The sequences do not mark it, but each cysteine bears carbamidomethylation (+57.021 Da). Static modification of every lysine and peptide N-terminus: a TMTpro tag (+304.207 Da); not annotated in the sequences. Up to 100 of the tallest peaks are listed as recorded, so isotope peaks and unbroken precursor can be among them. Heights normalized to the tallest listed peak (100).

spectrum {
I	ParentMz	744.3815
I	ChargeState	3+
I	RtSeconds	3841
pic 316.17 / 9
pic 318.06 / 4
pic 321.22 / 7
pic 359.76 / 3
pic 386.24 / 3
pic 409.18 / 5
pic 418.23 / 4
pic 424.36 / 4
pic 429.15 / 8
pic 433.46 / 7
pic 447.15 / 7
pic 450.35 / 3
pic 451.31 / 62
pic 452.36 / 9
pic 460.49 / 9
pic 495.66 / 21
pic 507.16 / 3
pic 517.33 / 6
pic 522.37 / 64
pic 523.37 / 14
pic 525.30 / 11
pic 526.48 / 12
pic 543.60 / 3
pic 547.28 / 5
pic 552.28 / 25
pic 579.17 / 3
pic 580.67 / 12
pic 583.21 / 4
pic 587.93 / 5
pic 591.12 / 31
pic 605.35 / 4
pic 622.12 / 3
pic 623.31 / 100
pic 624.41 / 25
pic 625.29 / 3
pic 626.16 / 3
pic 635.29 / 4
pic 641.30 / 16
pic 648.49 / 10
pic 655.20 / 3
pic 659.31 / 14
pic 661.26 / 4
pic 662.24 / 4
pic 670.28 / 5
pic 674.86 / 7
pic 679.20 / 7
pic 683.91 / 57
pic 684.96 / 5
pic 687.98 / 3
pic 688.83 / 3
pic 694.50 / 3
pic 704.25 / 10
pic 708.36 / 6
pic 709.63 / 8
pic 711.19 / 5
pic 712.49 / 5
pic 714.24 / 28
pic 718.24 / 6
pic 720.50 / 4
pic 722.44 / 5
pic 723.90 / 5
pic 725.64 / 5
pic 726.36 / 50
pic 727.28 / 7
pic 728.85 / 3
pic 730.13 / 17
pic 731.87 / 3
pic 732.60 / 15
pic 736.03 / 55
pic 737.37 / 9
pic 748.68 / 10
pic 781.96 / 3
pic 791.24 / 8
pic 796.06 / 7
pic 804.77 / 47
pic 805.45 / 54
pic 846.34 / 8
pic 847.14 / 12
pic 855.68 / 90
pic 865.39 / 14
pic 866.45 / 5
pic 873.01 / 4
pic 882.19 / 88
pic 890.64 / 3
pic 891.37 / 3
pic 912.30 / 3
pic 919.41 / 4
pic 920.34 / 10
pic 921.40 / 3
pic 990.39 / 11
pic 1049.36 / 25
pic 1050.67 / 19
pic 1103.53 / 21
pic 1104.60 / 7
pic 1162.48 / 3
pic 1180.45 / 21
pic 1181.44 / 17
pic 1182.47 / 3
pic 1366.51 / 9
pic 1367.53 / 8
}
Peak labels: [(451.31, "y1"), (522.37, "y2"), (623.31, "y3"), (865.39, "y5"), (526.48, "y7++"), (418.23, "b1"), (547.28, "b2"), (662.24, "b3"), (791.24, "b4"), (920.34, "b5"), (1049.36, "b6"), (525.30, "b6++"), (1180.45, "b7"), (591.12, "b7++"), (648.49, "b8++"), (1366.51, "b9"), (683.91, "b9++"), (748.68, "b10++"), (804.77, "b11++"), (855.68, "b12++"), (605.35, "y3-H2O"), (846.34, "b12-H2O++"), (882.19, "b13-H2O++"), (452.36, "y1 M+1"), (523.37, "y2 M+1"), (624.41, "y3 M+1"), (866.45, "y5 M+1"), (921.40, "b5 M+1"), (1181.44, "b7 M+1"), (1367.53, "b9 M+1")]
Interpretation: LEDEEEMN[+0.9840]AELTAK
Assignment confidence: 90%
Also possible: none
Modified residues: deamidation on N8; Share of listed intensity explained: 55%; Neutral mass: 2230.123 Da

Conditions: Sample: Homo sapiens. The peptides result from digestion with trypsin. Fragmentation by CID; spectra measured on Orbitrap Fusion Lumos. Expect fragment mass errors of up to 0.5 m/z.